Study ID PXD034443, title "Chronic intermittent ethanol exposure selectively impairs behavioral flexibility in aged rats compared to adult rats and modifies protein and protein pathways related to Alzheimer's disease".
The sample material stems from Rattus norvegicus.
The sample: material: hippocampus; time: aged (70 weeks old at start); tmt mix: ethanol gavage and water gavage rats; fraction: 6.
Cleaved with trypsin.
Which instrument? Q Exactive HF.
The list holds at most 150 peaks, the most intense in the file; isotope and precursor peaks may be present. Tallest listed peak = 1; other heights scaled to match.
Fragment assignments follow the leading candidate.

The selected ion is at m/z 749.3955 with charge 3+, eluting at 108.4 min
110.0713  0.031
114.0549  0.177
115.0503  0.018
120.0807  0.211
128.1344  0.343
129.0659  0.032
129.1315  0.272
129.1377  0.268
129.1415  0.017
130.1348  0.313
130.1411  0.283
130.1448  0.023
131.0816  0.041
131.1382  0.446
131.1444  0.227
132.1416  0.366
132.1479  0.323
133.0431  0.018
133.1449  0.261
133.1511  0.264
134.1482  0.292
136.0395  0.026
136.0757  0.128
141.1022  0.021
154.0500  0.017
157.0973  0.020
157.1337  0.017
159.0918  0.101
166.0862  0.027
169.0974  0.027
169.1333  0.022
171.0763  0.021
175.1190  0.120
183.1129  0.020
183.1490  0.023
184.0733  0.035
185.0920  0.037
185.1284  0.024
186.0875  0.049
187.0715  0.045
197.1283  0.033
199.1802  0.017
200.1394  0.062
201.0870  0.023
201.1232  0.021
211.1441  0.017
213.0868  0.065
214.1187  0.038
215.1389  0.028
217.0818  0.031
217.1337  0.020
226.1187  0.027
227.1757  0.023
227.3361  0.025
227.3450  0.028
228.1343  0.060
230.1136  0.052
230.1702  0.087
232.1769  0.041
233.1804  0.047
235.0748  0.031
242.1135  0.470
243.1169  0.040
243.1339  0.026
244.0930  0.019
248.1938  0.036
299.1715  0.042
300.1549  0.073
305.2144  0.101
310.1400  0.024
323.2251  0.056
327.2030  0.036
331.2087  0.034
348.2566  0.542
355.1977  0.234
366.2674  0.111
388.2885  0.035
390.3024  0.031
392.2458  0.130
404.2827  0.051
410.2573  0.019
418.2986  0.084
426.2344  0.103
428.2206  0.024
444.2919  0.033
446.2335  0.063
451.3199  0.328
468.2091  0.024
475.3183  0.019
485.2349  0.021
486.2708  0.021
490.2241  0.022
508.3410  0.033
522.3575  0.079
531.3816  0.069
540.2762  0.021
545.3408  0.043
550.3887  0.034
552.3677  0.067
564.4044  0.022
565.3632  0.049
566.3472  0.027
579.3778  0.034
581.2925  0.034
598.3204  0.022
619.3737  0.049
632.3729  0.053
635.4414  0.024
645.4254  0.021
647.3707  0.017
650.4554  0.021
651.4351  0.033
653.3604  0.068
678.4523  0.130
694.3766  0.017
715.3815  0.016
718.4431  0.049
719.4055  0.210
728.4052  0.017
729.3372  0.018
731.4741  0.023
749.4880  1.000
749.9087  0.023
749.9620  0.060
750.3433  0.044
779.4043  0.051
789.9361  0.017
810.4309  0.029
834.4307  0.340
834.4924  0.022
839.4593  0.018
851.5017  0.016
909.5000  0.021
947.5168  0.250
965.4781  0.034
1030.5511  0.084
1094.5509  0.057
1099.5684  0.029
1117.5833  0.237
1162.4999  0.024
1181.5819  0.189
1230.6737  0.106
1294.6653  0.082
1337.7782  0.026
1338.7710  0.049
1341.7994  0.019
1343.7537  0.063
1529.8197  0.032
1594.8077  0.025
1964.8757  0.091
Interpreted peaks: 175.1190: y1 +R, 331.2087: y3 +GV, 444.2919: y4 +L, 545.3408: y5 +T, 632.3729: y6 +S, 719.4055: y7 +S, 834.4307: y8 +D, 947.5168: y9 +L, 1094.5509: y10 +M[Oxidation], 1181.5819: y11 +S, 1294.6653: y12 +L, 114.0549: b1 +[Acetyl]-A, 242.1135: b2 +Q, 355.1977: b3 +L, 426.2344: b4 +A, 540.2762: b5 +N, 653.3604: b6 +I, 1030.5511: y10-CH4SO, 1117.5833: y11-CH4SO, 1230.6737: y12-CH4SO, 1343.7537: y13-CH4SO, 1529.8197: y15-CH4SO, 214.1187: a2, 327.2030: a3, 299.1715: internal-LAN, 300.1549: internal-IGE, 128.1344: tag reporter, 129.1315: tag reporter, 129.1377: tag reporter, 129.1415: tag reporter, 130.1348: tag reporter, 130.1411: tag reporter, 130.1448: tag reporter, 131.1382: tag reporter, 131.1444: tag reporter, 132.1416: tag reporter, 132.1479: tag reporter, 133.1449: tag reporter, 133.1511: tag reporter, 134.1482: tag reporter, 243.1169: b2 isotope
Interpretation: [Acetyl]-AQLANIGELLSM[Oxidation]LDSSTLGVR
Posterior probability: 0.99
Alternatives: nothing close
Mods: acetylation on the N-terminus and oxidation on M12 | Calculated mass: 2245.1624 Da | Intensity explained: 53% | Bond coverage: 17 of 20 | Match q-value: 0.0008 | Source protein: Hamartin (Tsc1, Q9Z136) | Position in protein: 2-22 | Taxon: Rattus norvegicus | Precursor neutral mass: 2245.165 Da | Residues the ladder does not order: G7-L9, G19-V20